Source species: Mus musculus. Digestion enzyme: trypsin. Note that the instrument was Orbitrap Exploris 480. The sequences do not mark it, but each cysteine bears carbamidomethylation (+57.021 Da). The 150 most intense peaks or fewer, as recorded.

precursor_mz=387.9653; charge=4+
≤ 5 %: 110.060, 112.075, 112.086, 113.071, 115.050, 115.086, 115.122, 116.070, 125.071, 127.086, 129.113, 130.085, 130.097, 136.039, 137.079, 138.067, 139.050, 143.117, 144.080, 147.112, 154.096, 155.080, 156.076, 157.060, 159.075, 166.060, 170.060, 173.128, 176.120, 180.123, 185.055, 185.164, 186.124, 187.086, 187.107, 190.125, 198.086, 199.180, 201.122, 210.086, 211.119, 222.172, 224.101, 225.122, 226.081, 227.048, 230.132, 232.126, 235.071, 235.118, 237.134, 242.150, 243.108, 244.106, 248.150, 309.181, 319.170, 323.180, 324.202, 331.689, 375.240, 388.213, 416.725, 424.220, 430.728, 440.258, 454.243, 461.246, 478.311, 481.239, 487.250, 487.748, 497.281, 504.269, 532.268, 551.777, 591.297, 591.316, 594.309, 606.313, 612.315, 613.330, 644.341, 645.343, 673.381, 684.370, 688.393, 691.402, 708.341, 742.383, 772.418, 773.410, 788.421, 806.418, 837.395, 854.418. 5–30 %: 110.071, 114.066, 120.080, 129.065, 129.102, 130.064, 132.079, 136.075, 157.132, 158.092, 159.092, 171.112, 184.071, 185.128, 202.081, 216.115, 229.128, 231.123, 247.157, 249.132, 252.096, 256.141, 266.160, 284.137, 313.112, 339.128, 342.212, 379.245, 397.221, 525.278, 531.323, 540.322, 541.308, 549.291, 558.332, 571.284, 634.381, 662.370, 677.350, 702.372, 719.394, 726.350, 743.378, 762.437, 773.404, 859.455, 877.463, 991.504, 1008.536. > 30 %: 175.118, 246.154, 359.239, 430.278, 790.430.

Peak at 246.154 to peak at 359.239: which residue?
The step is 113.085; leucine or isoleucine (L/I) has residue mass 113.084 and matches it.

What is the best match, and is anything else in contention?
KHPWLGASNQALAR
ID confidence: high

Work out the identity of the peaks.
359.239: y3, 246.154: y2, 430.278: y4, 175.118: y1, 790.430: b7, 719.394: b6, 266.160: b2, 284.137: int PW, 877.463: b8, 229.128: y2-NH3, 762.437: a7, 110.071: imm(H), 158.092: y1-NH3, 541.308: y5-NH3, 662.370: b5, 702.372: b6-NH3, 202.081: int SN, 991.504: b9, 157.132: int AL-CO, 256.141: int PW-CO, 397.221: int PWL, 185.128: int AL, 525.278: int PWLGA, 249.132: b2-NH3, 558.332: y5, 549.291: b4, 129.065: int GA, 859.455: b8-H2O, 342.212: y3-NH3, 184.071: int SN-H2O, 247.157: y2 13C, 159.092: imm(W), 634.381: a5, 171.112: int LG, 691.402: a6, 323.180: b5-NH3++, 180.123: y3++, 331.689: b5++, 454.243: int PWLG, 532.268: b4-NH3, 773.410: b7-NH3, 645.343: b5-NH3, 176.120: y1 13C, 248.150: b2-H2O, 235.118: int HP, 487.748: b9-H2O++ 13C, 125.071: b2-NH3++, 159.075: int AS, 143.117: int LG-CO, 487.250: b9-H2O++, 112.086: imm(R-NH3), 551.777: b10-NH3++, 242.150: int LGA, 230.132: y2-NH3 13C, 742.383: y7-NH3, 243.108: int NQ, 772.418: b7-H2O, 129.113: imm(R)